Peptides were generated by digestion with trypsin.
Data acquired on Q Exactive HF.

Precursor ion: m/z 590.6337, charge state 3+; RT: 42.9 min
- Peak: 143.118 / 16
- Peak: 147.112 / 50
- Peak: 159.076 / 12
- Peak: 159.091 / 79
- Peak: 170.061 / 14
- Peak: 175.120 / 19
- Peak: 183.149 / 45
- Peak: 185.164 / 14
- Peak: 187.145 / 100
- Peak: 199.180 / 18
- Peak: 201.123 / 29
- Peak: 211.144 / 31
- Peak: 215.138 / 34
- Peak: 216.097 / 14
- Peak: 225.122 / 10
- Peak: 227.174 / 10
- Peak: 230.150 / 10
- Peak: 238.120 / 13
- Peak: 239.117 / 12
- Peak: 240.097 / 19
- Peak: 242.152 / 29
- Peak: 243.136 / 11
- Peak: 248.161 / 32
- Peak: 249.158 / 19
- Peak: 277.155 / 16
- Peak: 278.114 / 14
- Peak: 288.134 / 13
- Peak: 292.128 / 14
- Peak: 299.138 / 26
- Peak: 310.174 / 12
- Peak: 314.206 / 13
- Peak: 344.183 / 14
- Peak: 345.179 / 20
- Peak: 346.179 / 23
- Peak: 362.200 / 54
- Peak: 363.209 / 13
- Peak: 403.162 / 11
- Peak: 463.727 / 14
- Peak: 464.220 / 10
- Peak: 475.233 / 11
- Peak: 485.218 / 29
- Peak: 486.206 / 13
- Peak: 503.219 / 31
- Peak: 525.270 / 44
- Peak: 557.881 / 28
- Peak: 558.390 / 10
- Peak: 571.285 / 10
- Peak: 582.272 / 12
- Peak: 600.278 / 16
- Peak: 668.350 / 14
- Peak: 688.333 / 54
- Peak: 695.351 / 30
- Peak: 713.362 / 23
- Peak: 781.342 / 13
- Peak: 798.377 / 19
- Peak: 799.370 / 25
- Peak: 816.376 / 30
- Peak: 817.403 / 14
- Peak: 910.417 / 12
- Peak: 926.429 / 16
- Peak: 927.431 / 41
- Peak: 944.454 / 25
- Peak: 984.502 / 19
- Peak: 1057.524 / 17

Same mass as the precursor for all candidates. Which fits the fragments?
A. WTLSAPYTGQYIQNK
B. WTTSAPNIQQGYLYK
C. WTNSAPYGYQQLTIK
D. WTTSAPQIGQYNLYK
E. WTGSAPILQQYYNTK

Candidate E, WTGSAPILQQYYNTK. Count the b and y ions that match: 2 for A, 3 for B, 2 for C, 3 for D and 12 for E.

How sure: confident
Assignments: y(1) = 147.11; TG internal = 159.08; imm(W) = 159.09; PI-CO internal = 183.15; IL-CO internal = 199.18; PI internal = 211.14; NT internal = 216.10; IL internal = 227.17; y(2)-H2O = 230.15; LQ internal = 242.15; y(2) = 248.16; YN internal = 278.11; b(2) = 288.13; QY internal = 292.13; y(3)-NH3 = 345.18; y(3) = 362.20; y(7)-H2O(2+) = 463.73; y(7)-NH3(2+) = 464.22; b(5)-H2O = 485.22; b(5) = 503.22; y(4) = 525.27; b(6)-H2O = 582.27; b(6) = 600.28; y(5) = 688.33; b(7)-H2O = 695.35; b(7) = 713.36; y(6)-H2O = 798.38; y(6)-NH3 = 799.37; y(6) = 816.38; y(7)-H2O = 926.43; y(7)-NH3 = 927.43; y(7) = 944.45; y(8) = 1057.52